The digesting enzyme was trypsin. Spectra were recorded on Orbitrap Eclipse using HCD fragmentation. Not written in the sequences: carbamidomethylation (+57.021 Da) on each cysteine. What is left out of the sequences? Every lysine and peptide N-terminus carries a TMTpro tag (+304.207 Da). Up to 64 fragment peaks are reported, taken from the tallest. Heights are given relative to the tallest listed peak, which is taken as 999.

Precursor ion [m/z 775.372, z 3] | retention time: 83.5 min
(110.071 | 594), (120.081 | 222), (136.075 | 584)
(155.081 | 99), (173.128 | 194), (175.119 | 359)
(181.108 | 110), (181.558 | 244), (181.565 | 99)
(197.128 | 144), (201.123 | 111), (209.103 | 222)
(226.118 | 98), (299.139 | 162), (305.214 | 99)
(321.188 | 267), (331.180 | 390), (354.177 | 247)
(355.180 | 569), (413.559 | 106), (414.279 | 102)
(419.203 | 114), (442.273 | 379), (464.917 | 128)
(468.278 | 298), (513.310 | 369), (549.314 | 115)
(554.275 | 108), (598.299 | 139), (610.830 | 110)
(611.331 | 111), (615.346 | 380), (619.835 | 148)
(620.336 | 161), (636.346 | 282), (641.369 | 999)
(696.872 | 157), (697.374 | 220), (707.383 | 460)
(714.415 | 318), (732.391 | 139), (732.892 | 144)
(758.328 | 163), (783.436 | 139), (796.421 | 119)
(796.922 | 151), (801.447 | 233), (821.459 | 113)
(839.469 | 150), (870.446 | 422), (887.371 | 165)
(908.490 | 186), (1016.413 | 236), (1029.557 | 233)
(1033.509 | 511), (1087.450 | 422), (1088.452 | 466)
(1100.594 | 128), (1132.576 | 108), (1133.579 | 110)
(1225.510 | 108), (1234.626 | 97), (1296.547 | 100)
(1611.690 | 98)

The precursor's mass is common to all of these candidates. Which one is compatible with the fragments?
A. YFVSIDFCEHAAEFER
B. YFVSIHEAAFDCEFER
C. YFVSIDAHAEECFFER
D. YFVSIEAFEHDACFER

YFVSIDAHAEECFFER, labeled C.

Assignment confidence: very high, 99%
Ion assignments:
* 110.071 = imm. H
* 136.075 = imm. Y
* 1088.452 = y8 iso1
* 1087.450 = y8
* 615.346 = b2
* 175.119 = y1
* 714.415 = b3
* 468.278 = b1
* 1016.413 = y7
* 1029.557 = b6
* 801.447 = b4
* 120.081 = imm. F
* 887.371 = y6
* 758.328 = y5
* 598.299 = y4
* 783.436 = b4-H2O
* 1100.594 = b7
* 305.214 = whole tag
* 226.118 = y3^2